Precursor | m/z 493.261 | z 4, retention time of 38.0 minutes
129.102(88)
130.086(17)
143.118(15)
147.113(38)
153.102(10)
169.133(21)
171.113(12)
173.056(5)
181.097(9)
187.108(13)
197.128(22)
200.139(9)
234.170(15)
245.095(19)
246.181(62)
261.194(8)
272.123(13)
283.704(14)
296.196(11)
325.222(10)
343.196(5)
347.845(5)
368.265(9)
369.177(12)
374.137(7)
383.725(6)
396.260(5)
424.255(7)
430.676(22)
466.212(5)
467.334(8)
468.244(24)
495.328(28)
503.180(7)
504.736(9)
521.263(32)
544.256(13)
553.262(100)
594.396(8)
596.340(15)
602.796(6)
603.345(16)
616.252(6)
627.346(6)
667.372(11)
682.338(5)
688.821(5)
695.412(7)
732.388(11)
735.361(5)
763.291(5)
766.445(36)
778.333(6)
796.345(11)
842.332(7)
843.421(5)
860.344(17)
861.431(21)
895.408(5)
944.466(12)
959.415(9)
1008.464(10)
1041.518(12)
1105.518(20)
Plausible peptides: {"VAKPVVGDVPM(+15.99)EEGGKDVK": 0.99}
Modifications: oxidation on M11
Monoisotopic mass: 1969.0190 Da
Backbone bonds with an ion: 12 of 18
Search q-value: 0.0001
Order taken from the database: V1-A2, K3-P4, G7-D8, G14-D17
Interpreted peaks:
* 147.11 = y1
* 246.18 = y2
* 603.35 = y6
* 732.39 = y7
* 861.43 = y8
* 1008.46 = y9
* 504.74 = y9++
* 1105.52 = y10
* 553.26 = y10++
* 369.18 = y10+++
* 602.80 = y11++
* 688.82 = y13++
* 171.11 = b2
* 396.26 = b4
* 495.33 = b5
* 594.40 = b6
* 766.45 = b8
* 383.73 = b8++
* 129.10 = y1-H2O
* 130.09 = y1-NH3
* 343.20 = y3-H2O
* 843.42 = y8-H2O
* 944.47 = y9-CH4SO
* 1041.52 = y10-CH4SO
* 521.26 = y10-CH4SO++
* 544.26 = y10-H2O++
* 153.10 = b2-H2O
* 424.26 = b9-H2O++
* 143.12 = a2
* 368.27 = a4
* 467.33 = a5
* 169.13 = int PV-CO
* 173.06 = int GD
* 197.13 = int PV
* 200.14 = int AK
* 245.10 = int PM(+15.99)
* 272.12 = int VGD
* 296.20 = int PVV
* 325.22 = int KPV
* 374.14 = int PM(+15.99)E
* 468.24 = int PVVGD
* 503.18 = int PM(+15.99)EE

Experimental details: Organism of origin: Marchantia polymorpha. Peptides were produced with trypsin as the protease. These are HCD spectra acquired on Orbitrap Exploris 480.